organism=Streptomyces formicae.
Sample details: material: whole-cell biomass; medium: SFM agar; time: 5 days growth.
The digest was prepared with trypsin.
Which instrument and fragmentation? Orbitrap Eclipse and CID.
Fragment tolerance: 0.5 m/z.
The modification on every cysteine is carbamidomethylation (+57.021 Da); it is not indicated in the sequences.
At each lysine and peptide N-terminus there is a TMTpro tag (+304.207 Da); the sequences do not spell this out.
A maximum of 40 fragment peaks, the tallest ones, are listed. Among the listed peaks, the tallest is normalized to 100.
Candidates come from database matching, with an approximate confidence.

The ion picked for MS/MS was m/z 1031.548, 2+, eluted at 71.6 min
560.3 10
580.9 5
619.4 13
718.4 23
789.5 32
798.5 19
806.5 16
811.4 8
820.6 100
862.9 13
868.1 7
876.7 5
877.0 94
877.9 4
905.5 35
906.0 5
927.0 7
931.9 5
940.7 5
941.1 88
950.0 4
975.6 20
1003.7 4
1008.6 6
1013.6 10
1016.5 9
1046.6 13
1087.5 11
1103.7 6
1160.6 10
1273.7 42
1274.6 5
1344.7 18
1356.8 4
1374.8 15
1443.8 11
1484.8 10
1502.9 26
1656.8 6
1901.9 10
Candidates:
  TNVVAGEAGGITQHIGAY, 0.99
Formula: C84[13C]7H145N23[15N]2O29; Monoisotopic mass: 2061.0816 Da; Bond coverage: 14 of 17; From protein: Translation initiation factor IF-2 (infB, A0A291QGN2); Protein positions: 131-148; Taxon: Streptomyces formicae; Observed mass: 2061.081 Da; Peptide ends: one end was not made by the enzyme; Order not fixed by the main ion series: N2-V3, G6-E7, I11-T12
Explained peaks: y5 (560.3), y10 (1016.5), y11 (1087.5), y13 (1273.7), y14 (1344.7), y15 (1443.8), y17 (1656.8), b3 (619.4), b4 (718.4), b7 (975.6), b8 (1046.6), b9 (1103.7), b10 (1160.6), b12 (1374.8), b13 (1502.9), b14²⁺ (820.6), b15²⁺ (877.0), b16²⁺ (905.5), b17²⁺ (941.1), b12-H2O (1356.8), b13-H2O (1484.8), b15-H2O²⁺ (868.1), b5 or y7 (789.5), y13 13C (1274.6)